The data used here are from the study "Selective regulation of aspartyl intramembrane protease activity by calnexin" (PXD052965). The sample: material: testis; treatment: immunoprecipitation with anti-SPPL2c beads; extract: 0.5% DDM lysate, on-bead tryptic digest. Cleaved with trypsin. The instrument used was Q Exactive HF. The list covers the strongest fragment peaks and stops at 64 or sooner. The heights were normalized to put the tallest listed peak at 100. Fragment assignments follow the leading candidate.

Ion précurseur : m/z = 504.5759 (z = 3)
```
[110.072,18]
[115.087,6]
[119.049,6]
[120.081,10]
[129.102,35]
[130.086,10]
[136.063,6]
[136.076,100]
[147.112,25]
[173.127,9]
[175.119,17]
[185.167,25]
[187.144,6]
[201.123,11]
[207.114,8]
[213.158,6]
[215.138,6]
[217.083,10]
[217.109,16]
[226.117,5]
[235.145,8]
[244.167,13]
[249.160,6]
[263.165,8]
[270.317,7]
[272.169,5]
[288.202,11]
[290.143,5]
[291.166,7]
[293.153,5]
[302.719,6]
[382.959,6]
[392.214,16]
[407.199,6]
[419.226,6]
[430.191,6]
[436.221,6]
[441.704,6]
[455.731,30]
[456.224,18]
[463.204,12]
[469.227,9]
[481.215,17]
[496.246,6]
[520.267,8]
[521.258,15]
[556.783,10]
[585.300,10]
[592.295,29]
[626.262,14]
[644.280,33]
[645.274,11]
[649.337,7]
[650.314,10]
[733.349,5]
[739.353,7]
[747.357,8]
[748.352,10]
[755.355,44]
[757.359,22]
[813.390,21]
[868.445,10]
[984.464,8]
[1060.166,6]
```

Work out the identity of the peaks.
110.072 -> immonium H, 129.102 -> y1-H2O, 130.086 -> y1-NH3, 136.076 -> immonium Y, 147.112 -> y1, 291.166 -> y3, 392.214 -> y4, 463.204 -> b5-H2O, 481.215 -> b5, 496.246 -> b9²⁺, 521.258 -> y5, 592.295 -> y6, 626.262 -> b6-H2O, 644.280 -> b6, 645.274 -> b6+i, 650.314 -> y12-H2O²⁺, 739.353 -> b7-H2O, 755.355 -> y7, 757.359 -> b7, 868.445 -> y8

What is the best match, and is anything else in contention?
HGQGTYLYAETGSK - 99%

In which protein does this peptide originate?
Radial spoke head 1 homolog (Rsph1, Q8VIG3), residues 123 to 136.